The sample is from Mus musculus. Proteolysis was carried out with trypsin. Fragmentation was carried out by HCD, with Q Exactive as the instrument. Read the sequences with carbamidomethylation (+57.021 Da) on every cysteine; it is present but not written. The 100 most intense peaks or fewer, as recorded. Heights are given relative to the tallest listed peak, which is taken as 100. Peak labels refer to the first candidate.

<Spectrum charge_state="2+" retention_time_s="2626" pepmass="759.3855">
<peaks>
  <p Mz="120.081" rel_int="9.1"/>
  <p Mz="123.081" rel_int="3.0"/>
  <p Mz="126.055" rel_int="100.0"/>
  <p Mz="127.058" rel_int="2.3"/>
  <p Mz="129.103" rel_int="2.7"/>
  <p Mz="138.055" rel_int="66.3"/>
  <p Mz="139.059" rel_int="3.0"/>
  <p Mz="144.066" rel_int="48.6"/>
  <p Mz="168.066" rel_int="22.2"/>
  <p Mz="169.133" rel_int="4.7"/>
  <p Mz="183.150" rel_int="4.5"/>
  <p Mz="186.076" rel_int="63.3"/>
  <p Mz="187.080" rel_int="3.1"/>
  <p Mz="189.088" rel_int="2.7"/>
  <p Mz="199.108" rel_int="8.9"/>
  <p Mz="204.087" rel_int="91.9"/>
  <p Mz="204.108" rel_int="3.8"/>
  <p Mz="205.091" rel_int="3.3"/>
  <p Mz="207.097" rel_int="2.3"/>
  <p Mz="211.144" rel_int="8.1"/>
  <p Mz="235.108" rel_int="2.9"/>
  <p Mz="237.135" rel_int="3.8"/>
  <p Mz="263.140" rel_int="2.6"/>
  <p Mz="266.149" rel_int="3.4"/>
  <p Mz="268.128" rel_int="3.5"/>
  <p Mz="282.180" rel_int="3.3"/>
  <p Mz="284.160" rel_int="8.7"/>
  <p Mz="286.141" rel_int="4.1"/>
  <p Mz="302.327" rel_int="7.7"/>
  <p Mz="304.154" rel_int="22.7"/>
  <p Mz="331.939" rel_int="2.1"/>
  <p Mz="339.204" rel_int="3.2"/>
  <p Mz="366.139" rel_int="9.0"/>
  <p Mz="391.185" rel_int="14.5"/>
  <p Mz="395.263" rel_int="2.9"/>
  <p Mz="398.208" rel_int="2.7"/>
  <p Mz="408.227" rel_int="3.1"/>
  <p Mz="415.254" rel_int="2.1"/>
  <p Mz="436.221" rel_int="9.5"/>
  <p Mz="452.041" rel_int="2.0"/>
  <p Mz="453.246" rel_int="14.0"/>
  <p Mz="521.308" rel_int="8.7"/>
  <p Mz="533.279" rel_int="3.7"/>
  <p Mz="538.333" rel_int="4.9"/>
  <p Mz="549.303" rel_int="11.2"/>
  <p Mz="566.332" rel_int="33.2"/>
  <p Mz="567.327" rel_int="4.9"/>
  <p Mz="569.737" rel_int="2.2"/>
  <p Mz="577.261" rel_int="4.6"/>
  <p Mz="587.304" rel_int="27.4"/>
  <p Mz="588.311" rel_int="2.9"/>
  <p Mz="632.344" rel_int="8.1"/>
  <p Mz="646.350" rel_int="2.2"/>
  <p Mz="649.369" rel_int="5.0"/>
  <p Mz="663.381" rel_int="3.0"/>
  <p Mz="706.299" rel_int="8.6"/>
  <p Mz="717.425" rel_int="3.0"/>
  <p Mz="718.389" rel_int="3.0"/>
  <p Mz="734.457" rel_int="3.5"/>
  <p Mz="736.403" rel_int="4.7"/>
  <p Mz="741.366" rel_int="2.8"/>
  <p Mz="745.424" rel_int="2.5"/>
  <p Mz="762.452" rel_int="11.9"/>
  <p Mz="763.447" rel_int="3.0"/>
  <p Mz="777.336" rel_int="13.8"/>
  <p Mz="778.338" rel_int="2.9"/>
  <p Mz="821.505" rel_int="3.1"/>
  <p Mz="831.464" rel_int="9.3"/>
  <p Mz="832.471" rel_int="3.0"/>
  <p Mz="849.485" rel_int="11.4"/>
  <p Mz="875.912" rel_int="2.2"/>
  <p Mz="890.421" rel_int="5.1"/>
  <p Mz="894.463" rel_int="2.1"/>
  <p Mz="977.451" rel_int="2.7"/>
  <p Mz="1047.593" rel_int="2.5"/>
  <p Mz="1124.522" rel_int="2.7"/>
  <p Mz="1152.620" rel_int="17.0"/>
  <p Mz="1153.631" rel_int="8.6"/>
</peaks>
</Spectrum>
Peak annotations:
207.097  y(2)
304.154  y(3)
391.185  y(4)
587.304  y(6)
211.144  b(2)
395.263  b(4)
566.332  b(6)
663.381  b(7)
762.452  b(8)
849.485  b(9)
1047.593  b(11)
189.088  y(2)-H2O
286.141  y(3)-H2O
549.303  b(6)-NH3
646.350  b(7)-NH3
745.424  b(8)-NH3
831.464  b(9)-H2O
183.150  a(2)
538.333  a(6)
734.457  a(8)
138.055  oxonium HexNAc fragment
144.066  oxonium HexNAc fragment
168.066  oxonium HexNAc-2H2O
186.076  oxonium HexNAc-H2O
204.087  oxonium HexNAc
366.139  oxonium HexHexNAc
1152.620  Y0
199.108  int PT
266.149  int PVS-H2O
282.180  int PLA
284.160  int PVS
339.204  int PLAG
453.246  int PLAGN
139.059  oxonium HexNAc fragment M+1
187.080  oxonium HexNAc-H2O M+1
205.091  oxonium HexNAc M+1
588.311  y(6) M+1
832.471  b(9)-H2O M+1
1153.631  Y0 M+1
Top candidate: IPLAGNPVSPTS plus O-linked sugar of composition HexNAc1Hex1 (+365.132 Da), site not determined
Posterior probability: 90%
Measured neutral mass: 1516.756 Da